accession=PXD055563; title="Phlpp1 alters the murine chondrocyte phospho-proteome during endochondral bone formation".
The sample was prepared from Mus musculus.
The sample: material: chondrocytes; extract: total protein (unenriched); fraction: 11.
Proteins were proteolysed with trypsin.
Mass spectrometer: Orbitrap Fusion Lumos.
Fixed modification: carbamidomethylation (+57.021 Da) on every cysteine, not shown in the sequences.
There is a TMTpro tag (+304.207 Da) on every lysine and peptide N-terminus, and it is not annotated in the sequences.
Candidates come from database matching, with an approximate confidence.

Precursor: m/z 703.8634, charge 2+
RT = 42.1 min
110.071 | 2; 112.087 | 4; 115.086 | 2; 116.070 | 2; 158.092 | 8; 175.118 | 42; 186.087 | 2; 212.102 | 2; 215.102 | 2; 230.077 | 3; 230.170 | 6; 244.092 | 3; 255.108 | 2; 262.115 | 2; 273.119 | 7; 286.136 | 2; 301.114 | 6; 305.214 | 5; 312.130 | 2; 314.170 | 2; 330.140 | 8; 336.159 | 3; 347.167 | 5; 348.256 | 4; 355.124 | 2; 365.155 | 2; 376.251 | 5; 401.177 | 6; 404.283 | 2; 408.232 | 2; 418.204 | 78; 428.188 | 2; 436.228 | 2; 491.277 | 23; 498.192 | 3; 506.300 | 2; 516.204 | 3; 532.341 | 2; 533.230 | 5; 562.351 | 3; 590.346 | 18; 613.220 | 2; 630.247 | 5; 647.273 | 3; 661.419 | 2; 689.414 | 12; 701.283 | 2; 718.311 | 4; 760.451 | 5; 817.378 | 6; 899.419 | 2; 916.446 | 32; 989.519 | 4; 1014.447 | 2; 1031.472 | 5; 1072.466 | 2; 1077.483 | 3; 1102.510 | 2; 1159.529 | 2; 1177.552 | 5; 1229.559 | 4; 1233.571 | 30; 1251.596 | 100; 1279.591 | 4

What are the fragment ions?
175.12 y1 +R
347.17 y3 +GD
418.20 y4 +A
533.23 y5 +D
647.27 y6 +N
718.31 y7 +A
817.38 y8 +V
916.45 y9 +V
1031.47 y10 +D
376.25 b1 +A
491.28 b2 +D
590.35 b3 +V
689.41 b4 +V
760.45 b5 +A
989.52 b7 +ND
158.09 y1-17
273.12 y2-17
330.14 y3-17
401.18 y4-17
516.20 y5-17
630.25 y6-17
701.28 y7-17
899.42 y9-17
1014.45 y10-17
348.26 a1
562.35 a3
661.42 a4
186.09 internal-AN
215.10 internal-DV
230.08 internal-ND
244.09 internal-DAG
301.11 internal-AND
314.17 internal-DVV
112.09 imm. R-17
305.21 intact tag

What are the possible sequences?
{"ADVVANDAGDR": 0.99}

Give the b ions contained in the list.
b1, b2, b3, b4, b5 and b7.

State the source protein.
Heat shock 70 kDa protein 14 (Hspa14, Q99M31), residues 23 to 33.